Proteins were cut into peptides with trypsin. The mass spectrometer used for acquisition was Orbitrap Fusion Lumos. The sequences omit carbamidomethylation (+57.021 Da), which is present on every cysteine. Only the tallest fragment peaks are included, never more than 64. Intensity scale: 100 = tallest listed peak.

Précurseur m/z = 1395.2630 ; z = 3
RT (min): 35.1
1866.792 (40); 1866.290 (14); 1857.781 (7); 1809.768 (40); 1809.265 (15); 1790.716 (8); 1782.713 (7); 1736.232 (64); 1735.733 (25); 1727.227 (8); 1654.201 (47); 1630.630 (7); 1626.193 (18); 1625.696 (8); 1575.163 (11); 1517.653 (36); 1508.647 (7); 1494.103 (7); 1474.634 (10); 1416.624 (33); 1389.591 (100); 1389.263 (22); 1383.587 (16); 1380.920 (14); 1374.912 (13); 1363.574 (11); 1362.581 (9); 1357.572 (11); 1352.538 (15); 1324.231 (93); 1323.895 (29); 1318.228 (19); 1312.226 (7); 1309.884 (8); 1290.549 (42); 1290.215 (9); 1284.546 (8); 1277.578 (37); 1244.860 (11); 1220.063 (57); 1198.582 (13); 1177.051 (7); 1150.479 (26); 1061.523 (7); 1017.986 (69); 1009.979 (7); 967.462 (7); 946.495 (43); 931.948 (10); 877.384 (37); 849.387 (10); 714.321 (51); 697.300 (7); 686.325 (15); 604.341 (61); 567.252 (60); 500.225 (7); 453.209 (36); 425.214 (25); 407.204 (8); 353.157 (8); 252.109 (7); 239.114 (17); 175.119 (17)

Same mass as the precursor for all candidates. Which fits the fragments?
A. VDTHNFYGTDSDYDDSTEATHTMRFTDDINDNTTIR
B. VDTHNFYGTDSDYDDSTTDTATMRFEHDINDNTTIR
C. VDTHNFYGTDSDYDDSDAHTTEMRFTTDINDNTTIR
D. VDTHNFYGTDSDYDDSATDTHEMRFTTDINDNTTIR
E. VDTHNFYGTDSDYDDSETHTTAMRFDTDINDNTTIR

Selected: B, VDTHNFYGTDSDYDDSTTDTATMRFEHDINDNTTIR.

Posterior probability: 0.99
Interpreted peaks:
y1	175.119
int TH	239.114
int HN	252.109
int THN	353.157
a4	425.214
b4	453.209
int THNF	500.225
b5	567.252
y5	604.341
a6	686.325
b6-NH3	697.300
b6	714.321
a7	849.387
b7	877.384
y15²⁺	931.948
y8	946.495
y16²⁺	967.462
y17²⁺	1017.986
y9	1061.523
b10	1150.479
y10	1198.582
y21²⁺	1220.063
y22²⁺	1277.578
y33³⁺	1290.215
y34³⁺	1323.895
y34³⁺+i	1324.231
b12	1352.538
p-H2O³⁺	1389.263
p-NH3³⁺	1389.591
y24²⁺	1416.624
y26-H2O²⁺	1508.647
y26²⁺	1517.653
y27²⁺	1575.163
y28²⁺	1625.696
y28²⁺+i	1626.193
b14	1630.630
y29²⁺	1654.201
y30-NH3²⁺	1727.227
y30²⁺	1735.733
y30²⁺+i	1736.232
b31²⁺	1790.716
y31²⁺	1809.265
y31²⁺+i	1809.768
y32-NH3²⁺	1857.781
y32²⁺	1866.290
y32²⁺+i	1866.792